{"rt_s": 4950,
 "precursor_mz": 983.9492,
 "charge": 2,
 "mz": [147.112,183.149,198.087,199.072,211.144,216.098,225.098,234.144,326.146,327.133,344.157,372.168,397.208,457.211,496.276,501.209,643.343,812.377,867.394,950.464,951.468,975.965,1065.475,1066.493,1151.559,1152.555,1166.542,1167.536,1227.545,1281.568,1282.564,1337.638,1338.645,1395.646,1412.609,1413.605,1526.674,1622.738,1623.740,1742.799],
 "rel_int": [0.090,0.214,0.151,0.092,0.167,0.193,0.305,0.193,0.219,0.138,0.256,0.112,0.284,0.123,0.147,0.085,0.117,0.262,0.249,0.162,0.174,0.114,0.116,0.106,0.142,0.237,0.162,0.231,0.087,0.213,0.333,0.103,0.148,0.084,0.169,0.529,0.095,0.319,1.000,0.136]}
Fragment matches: 1151.559 [y10], 1337.638 [y11 +W], 225.098 [b2 +SH], 372.168 [b3 +F], 501.209 [b4 +E], 1152.555 [y10 M+1], 1338.645 [y11 M+1]
Top candidate: SHFEQWGTLTDC(cam)VVMR via the M+1 peak (prob. 65%); else SHFEQ(deam)WGTLTDC(cam)VVMR (prob. 10%)
A deamidated peptide is hard to tell from a heavier isotope of the unmodified one.

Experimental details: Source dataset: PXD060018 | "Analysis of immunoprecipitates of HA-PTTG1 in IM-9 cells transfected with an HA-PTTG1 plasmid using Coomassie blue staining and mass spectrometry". Species sampled: Homo sapiens. enzyme=trypsin. Mass spectrometer LTQ Orbitrap, fragmentation HCD.